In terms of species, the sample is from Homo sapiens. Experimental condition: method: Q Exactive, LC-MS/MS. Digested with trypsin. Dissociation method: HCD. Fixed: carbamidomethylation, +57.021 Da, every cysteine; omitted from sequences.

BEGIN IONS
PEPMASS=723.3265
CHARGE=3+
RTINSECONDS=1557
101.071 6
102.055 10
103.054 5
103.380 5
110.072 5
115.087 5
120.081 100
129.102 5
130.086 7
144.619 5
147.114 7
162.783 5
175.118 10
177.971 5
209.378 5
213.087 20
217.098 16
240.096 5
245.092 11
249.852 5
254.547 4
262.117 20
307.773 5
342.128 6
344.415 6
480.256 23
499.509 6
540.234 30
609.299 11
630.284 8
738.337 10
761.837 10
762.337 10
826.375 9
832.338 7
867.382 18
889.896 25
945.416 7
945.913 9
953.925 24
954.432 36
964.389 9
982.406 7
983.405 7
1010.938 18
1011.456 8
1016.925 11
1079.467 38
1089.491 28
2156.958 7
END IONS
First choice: FNQQQRTGEPDEEEGTFR (confidence 99%)
Modifications: none | Elemental formula: C90H134N28O35 | Calculated mass: 2166.9566 Da | Share of listed intensity explained: 76% | Observed mass: 2166.958 Da
Fragment annotation:
* 120.08 = Imm-F
* 1079.47 = y9
* 954.43 = y16^2 M+1
* 540.23 = y9^2
* 1089.49 = b9
* 889.90 = y15^2
* 953.93 = y16^2
* 480.26 = y4
* 262.12 = b2
* 213.09 = internal PD
* 867.38 = y7
* 1010.94 = y17^2
* 609.30 = y5
* 245.09 = b2-NH3
* 102.06 = Imm-E
* 762.34 = y13^2 M+1
* 738.34 = y6
* 175.12 = y1
* 761.84 = y13^2
* 945.91 = y16-NH3^2 M+1
* 964.39 = y8-H2O
* 983.41 = y8 M+1
* 982.41 = y8
* 945.42 = y16-NH3^2
* 342.13 = internal EPD
* 101.07 = Imm-Q